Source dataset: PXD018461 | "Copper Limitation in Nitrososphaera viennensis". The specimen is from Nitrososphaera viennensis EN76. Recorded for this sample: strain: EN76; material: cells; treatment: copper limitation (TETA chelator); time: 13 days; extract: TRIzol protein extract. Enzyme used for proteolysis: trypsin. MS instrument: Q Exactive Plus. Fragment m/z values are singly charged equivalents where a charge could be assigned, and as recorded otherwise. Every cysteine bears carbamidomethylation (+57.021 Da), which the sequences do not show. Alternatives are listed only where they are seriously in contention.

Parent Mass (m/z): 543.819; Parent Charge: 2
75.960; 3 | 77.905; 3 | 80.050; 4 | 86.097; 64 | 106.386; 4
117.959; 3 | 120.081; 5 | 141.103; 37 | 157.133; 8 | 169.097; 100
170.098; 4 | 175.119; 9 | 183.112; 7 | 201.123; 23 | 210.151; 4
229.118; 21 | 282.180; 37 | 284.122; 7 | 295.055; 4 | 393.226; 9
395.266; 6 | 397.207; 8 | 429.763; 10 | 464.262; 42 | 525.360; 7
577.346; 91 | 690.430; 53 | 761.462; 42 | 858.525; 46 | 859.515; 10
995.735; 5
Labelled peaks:
* 175.12 = y(1)
* 393.23 = y(3)
* 464.26 = y(4)
* 577.35 = y(5)
* 690.43 = y(6)
* 761.46 = y(7)
* 858.53 = y(8)
* 429.76 = y(8)²⁺
* 229.12 = b(2)
* 397.21 = b(4)
* 201.12 = a(2)
* 141.10 = internal PA-CO
* 169.10 = internal PA
* 282.18 = internal PAI
* 284.12 = internal DPA
* 395.27 = internal PAIL
* 86.10 = immonium L/I
* 120.08 = immonium F
Peptide call: LDPAILAAFR, probability 0.99
Molecular formula: C51H83N13O13; Monoisotopic mass: 1085.6233 Da; Matched intensity: 90%; Cleavages seen: 7 of 9; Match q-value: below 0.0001; From protein: Putative phosphomethylpyrimidine kinase (thiD, A0A060HDX8); Protein positions: 392-401; Protein's organism: Nitrososphaera viennensis; Residues whose order the peaks leave open: L1-D2, A8-F9